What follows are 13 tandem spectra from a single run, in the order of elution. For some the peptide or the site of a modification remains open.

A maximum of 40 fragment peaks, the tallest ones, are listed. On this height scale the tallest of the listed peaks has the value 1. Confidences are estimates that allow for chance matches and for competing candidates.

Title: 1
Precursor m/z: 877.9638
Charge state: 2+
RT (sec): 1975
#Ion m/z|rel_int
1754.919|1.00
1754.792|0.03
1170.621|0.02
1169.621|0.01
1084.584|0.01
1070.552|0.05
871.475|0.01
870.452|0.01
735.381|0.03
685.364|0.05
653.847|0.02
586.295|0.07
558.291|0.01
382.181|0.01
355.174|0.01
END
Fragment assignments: {"1070.552": "y11", "1169.621": "y12 +V", "653.847": "y13++ +H", "735.381": "y14++ +Y", "586.295": "b5", "685.364": "b6 +V", "870.452": "b9 +GGA", "1084.584": "b11 +TL", "1754.919": "parent"}
Call: SVVYHVGGATLQQGNPK
Confidence: high
Also possible: -
Modifications: none
Precursor neutral mass: 1753.913 Da
Residues the ladder does not order: S1-V3, G7-A9, T10-L11, Q12-K17

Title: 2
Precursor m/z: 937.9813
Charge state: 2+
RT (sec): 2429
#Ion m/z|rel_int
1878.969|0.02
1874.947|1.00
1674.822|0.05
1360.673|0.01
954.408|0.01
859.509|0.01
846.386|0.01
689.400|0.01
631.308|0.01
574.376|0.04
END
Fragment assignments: {"1360.673": "y13", "1674.822": "y16 +KGE", "846.386": "b8", "1874.947": "parent"}
Call: TVKGEDSEGNAVDIVVSR
Confidence: low
Also possible: -
Precursor neutral mass: 1873.948 Da

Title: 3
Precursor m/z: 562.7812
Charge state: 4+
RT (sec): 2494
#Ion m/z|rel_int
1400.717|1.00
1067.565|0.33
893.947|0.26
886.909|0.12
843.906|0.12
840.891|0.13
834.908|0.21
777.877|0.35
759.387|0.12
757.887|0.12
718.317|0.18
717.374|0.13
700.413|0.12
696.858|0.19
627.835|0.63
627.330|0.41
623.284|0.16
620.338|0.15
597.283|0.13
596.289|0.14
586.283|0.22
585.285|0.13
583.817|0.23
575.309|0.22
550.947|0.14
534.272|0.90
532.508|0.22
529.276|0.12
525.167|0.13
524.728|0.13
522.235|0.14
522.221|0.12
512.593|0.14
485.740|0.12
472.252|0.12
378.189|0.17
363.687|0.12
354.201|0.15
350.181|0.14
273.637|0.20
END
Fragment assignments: {"1067.565": "y9", "534.272": "y9++", "583.817": "y10++ +V", "627.330": "y11++ +S", "1400.717": "y12 +F", "757.887": "y13++ +N", "893.947": "y16++ +TNG", "596.289": "y16+++", "354.201": "y6-NH3++", "575.309": "y10-NH3++", "777.877": "y14-NH3++", "834.908": "y15-NH3++", "627.835": "y11++ isotope"}
Call: NAYITNGNFSVVDENKHTPK
Confidence: high
Also possible: -
Modifications: none
Precursor neutral mass: 2247.096 Da
Residues the ladder does not order: N1-I4, T5-G7, V12-K20

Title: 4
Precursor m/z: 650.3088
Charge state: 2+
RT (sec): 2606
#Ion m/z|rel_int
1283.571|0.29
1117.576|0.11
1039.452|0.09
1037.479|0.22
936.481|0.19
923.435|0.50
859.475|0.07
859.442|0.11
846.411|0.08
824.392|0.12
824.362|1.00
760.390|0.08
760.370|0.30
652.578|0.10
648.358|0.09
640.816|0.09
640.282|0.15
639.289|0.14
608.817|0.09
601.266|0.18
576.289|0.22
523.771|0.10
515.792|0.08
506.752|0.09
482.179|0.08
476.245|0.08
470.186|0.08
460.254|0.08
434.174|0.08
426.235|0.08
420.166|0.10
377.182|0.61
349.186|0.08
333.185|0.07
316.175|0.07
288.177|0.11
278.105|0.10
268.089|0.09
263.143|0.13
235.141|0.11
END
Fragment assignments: {"639.289": "y5", "824.362": "y7 +GQ", "923.435": "y8 +V", "1037.479": "y9 +N", "263.143": "b2 +VY", "377.182": "b3 +N", "476.245": "b4 +V", "760.370": "y7-CH4SO", "859.442": "y8-CH4SO", "235.141": "a2", "349.186": "a3"}
Call: VYNVGQDM(+15.99)MVK
Confidence: low
Also possible: VYNVGQDMM(+15.99)VK (low)
The peaks do not settle the modification site.
Precursor neutral mass: 1298.603 Da

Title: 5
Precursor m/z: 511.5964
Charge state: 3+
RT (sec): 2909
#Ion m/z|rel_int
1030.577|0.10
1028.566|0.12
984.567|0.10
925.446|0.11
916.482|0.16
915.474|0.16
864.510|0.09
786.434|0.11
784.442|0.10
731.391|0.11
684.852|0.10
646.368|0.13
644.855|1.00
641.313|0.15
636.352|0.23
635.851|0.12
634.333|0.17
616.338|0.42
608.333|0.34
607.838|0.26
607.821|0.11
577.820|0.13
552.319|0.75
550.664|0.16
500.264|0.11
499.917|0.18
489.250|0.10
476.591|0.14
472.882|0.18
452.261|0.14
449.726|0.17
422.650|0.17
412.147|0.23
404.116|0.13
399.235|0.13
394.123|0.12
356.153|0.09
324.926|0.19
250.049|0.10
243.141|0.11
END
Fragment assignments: {"634.333": "y5", "452.261": "y7++ +RI", "552.319": "y9++ +SI", "616.338": "y10++ +Q", "644.855": "y11++ +G", "607.838": "y10-NH3++", "635.851": "y11-H2O++", "636.352": "y11-NH3++", "412.147": "b4-H2O", "399.235": "int RIE"}
Call: DEGQSIRIEMINK
Confidence: high
Also possible: -
Modifications: none
Precursor neutral mass: 1531.767 Da
Residues the ladder does not order: D1-E2, S5-I6, R7-I8, E9-K13

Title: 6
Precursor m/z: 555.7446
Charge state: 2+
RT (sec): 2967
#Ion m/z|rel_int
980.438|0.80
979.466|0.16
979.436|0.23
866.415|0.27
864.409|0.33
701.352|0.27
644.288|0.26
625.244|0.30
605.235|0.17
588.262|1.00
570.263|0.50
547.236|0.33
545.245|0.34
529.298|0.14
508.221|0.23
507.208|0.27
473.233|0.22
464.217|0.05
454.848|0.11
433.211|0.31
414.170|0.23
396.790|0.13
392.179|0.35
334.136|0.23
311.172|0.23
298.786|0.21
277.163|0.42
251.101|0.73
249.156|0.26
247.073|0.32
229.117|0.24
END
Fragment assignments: {"473.233": "y3 +YYK", "588.262": "y4 +D", "701.352": "y5 +I", "864.409": "y6 +Y", "979.436": "y7 +D", "247.073": "b2 +MD", "392.179": "int DYI", "507.208": "int DYID"}
Call: MDYIDYYK
Confidence: very high
Also possible: -
Modifications: none
Precursor neutral mass: 1109.475 Da
Residues the ladder does not order: Y6-K8

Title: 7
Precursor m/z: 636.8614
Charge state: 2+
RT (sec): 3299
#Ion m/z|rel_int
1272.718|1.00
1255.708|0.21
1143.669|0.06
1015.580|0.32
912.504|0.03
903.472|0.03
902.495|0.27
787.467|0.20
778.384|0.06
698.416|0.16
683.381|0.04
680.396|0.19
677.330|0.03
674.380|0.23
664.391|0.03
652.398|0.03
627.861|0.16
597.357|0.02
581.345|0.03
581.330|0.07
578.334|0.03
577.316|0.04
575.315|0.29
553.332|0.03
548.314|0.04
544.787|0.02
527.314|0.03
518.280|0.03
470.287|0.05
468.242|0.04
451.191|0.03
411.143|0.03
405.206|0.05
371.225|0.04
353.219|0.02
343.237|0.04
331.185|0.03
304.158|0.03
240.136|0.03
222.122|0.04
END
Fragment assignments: {"304.158": "y2 +ER", "405.206": "y3 +T", "575.315": "y5 +GL", "674.380": "y6 +V", "787.467": "y7 +L", "902.495": "y8 +D", "1015.580": "y9 +L", "1143.669": "y10 +K", "371.225": "b3 +EKL", "698.416": "b6 +DLV", "240.136": "b2-H2O", "353.219": "b3-H2O", "468.242": "b4-H2O", "581.330": "b5-H2O", "680.396": "b6-H2O", "343.237": "a3", "627.861": "parent-H2O++", "1272.718": "parent"}
Call: EKLDLVGLTER
Confidence: very high
Also possible: -
Modifications: none
Precursor neutral mass: 1271.708 Da
Residues the ladder does not order: G7-L8, E10-R11

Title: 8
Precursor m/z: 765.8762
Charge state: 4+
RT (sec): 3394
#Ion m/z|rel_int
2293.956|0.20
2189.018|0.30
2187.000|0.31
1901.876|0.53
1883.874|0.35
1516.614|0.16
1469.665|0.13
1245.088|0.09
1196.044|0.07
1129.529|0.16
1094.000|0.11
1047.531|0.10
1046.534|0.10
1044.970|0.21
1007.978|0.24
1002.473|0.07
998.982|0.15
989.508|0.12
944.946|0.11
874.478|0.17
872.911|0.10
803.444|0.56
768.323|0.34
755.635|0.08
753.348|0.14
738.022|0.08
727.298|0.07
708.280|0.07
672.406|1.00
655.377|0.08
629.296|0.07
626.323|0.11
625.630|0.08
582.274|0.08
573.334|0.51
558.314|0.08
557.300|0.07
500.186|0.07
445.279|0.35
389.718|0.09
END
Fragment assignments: {"445.279": "y4", "573.334": "y5 +Q", "672.406": "y6 +V", "803.444": "y7 +M", "874.478": "y8 +A", "989.508": "y9 +D", "1046.534": "y10 +G", "389.718": "b8++", "1901.876": "b18", "1007.978": "b19++ +I", "2187.000": "b21 +GD", "1094.000": "b21++", "1129.529": "b22++ +A", "753.348": "b22+++", "655.377": "y6-NH3", "1883.874": "b18-H2O", "998.982": "b19-H2O++", "1047.531": "y10 isotope"}
Call: VANVVGHTMQYHPHGDASIGDAMVQIGQK
Confidence: high
Also possible: -
Modifications: none
Precursor neutral mass: 3059.476 Da
Residues the ladder does not order: V1-T8, M9-S18, I26-K29

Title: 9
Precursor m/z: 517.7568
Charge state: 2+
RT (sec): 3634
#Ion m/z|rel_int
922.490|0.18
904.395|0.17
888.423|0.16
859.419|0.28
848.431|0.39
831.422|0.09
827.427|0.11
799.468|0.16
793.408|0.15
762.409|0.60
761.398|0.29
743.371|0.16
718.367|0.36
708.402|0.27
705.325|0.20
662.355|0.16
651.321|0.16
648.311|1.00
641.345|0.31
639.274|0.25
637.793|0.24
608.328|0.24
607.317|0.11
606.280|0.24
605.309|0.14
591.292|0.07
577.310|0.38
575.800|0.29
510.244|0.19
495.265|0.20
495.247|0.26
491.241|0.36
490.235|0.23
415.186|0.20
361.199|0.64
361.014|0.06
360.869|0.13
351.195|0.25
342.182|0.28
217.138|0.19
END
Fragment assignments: {"361.199": "y2 +WR", "591.292": "y4 +TE", "648.311": "y5 +G", "761.398": "y6 +I", "848.431": "y7 +S"}
Call: WSIGTEWR
Confidence: very high
Also possible: -
Modifications: none
Precursor neutral mass: 1033.499 Da
Residues the ladder does not order: T5-E6, W7-R8

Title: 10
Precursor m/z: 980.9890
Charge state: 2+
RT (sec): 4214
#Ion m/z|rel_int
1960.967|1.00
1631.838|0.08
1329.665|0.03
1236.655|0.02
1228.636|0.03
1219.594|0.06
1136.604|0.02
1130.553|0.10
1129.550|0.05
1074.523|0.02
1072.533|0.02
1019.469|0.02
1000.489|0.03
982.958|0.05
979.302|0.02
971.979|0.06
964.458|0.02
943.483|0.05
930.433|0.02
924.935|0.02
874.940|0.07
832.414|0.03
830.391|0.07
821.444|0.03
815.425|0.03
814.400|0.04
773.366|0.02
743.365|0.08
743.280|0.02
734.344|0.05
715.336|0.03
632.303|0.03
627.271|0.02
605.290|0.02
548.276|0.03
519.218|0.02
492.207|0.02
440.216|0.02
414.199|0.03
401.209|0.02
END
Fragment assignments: {"743.365": "y6", "830.391": "y7 +S", "943.483": "y8 +I", "1072.533": "y9 +E", "1129.550": "y10 +G", "1228.636": "y11 +V", "1329.665": "y12 +T", "414.199": "b4", "632.303": "b6 +AF", "832.414": "b8 +TV", "715.336": "b7-H2O", "814.400": "b8-H2O", "1000.489": "b10-H2O", "971.979": "parent-H2O++", "1960.967": "parent"}
Call: LGQDAFTVGEISPENIDR
Confidence: high
Also possible: -
Modifications: none
Precursor neutral mass: 1959.963 Da
Residues the ladder does not order: L1-D4, A5-F6, P13-R18

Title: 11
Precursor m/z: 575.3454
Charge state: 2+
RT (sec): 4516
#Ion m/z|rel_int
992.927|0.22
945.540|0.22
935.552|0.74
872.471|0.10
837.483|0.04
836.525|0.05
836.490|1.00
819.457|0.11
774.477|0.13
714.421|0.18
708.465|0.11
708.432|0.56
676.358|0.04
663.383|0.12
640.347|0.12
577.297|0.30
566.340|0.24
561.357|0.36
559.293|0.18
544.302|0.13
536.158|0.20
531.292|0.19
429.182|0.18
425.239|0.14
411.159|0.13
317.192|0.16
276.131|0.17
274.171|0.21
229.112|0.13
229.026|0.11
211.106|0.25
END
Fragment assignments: {"561.357": "y5", "708.432": "y6 +F", "836.490": "y7 +Q", "935.552": "y8 +V", "819.457": "y7-NH3", "425.239": "b4-NH3", "872.471": "b8-H2O", "566.340": "parent-H2O++"}
Call: TLVQFTSLLK
Confidence: high
Also possible: -
Modifications: none
Precursor neutral mass: 1148.676 Da
Residues the ladder does not order: T1-L2, T6-K10

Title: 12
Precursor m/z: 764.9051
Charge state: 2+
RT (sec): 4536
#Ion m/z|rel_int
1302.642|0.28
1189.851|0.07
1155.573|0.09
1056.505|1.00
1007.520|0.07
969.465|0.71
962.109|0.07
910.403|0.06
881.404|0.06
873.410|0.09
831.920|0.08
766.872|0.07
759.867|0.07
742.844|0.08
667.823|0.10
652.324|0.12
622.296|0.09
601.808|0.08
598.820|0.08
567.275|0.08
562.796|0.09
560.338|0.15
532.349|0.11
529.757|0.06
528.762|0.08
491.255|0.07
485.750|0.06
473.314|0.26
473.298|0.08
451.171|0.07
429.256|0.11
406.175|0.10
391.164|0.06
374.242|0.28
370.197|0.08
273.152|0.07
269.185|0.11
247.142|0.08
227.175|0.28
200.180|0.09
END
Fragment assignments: {"969.465": "y8", "1056.505": "y9 +S", "528.762": "y9++", "1155.573": "y10 +V", "1302.642": "y11 +F", "227.175": "b2 +II", "374.242": "b3 +F", "473.314": "b4 +V", "560.338": "b5 +S", "532.349": "a5", "391.164": "int DFQ"}
Call: IIFVSPSFTDFQK
Confidence: high
Also possible: -
Modifications: none
Precursor neutral mass: 1527.796 Da
Residues the ladder does not order: P6-K13

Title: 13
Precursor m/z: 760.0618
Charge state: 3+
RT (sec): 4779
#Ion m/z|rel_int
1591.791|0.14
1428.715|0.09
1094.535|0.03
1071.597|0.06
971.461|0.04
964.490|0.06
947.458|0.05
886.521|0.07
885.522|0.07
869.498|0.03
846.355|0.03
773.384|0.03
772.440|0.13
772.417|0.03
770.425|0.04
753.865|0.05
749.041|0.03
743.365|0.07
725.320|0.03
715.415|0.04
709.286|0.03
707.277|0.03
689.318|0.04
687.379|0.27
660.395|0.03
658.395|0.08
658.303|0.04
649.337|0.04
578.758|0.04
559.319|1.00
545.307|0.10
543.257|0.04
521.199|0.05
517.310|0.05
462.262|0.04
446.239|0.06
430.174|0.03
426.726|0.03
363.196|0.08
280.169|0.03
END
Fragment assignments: {"363.196": "y3 +TSR", "462.262": "y4 +V", "559.319": "y5 +P", "280.169": "y5++", "687.379": "y6 +Q", "964.490": "y8 +NY", "753.865": "y12++", "446.239": "b4", "545.307": "b5 +V", "658.395": "b6 +L", "772.440": "b7 +N", "885.522": "b8 +L", "1071.597": "b9 +W", "1428.715": "b12 +NEN", "1591.791": "b13 +Y", "947.458": "y8-NH3", "517.310": "a5", "430.174": "int WNE", "521.199": "int NENY", "543.257": "int LWNE", "886.521": "b8 isotope"}
Call: IGFQVLNLWNENYQPVTSR
Confidence: very high
Also possible: -
Modifications: none
Precursor neutral mass: 2277.164 Da
Residues the ladder does not order: I1-Q4, N10-E11, T17-R19

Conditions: Sample species: Flavobacterium johnsoniae. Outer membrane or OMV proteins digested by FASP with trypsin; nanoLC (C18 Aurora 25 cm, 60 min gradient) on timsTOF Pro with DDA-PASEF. Sample details: medium: CYE medium. Proteolytic enzyme: trypsin. Instrument: timsTOF Pro.